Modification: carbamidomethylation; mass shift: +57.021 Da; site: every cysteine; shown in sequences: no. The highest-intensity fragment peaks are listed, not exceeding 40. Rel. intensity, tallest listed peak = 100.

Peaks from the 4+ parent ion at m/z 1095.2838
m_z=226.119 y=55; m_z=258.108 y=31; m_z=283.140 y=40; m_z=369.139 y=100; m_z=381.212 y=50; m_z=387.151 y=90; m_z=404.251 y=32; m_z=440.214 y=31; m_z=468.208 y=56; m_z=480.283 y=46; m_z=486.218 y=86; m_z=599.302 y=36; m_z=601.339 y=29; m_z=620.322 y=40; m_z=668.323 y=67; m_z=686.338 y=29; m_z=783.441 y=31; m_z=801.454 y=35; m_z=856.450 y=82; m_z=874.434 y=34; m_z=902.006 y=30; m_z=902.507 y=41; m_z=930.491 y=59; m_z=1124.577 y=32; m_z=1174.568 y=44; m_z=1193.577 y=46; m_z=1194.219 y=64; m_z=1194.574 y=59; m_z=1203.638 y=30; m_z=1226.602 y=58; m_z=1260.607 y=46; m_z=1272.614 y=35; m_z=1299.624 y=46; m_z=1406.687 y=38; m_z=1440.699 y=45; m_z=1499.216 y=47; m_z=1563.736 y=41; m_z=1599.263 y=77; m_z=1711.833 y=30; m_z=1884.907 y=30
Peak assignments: 226.119 -> PQ internal, 258.108 -> EQ internal, 283.140 -> GPQ internal, 369.139 -> b3-18, 387.151 -> b3, 404.251 -> y4, 468.208 -> b4-18, 486.218 -> b4, 599.302 -> b5, 620.322 -> y6, 668.323 -> b6-18, 686.338 -> b6, 856.450 -> b8, 1174.568 -> y32(3+), 1193.577 -> y33(3+), 1203.638 -> y11, 1299.624 -> y23(2+), 1499.216 -> y27(2+), 1563.736 -> y28(2+), 1599.263 -> y29(2+), 1711.833 -> b31(2+), 1884.907 -> y17
Top hit: EEQVISLGPQVAEGENVFGVCHIFASFNDTFVHVTDLSGK as its M+1 isotope (90%)
Mods: only the fixed ones
Formula: C195H294N50O63S
Theoretical neutral mass: 4376.1060 Da
Bonds covered: 15 of 39
Precursor neutral mass: 4377.106 Da (M+1 peak)
Order not fixed by the main ion series: E1-Q3, P9-V11, G14-V17, F18-I23, F24-D29, T30-F31, V32-V34, T35-D36, L37-K40

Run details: The sample under study is from Homo sapiens. Experimental condition: strain: NB4; material: cells; medium: RPMI-1640; method: label-free nanoLC-MS/MS, Q Exactive, Top10 HCD. Digestion: trypsin. The fragments were produced by HCD.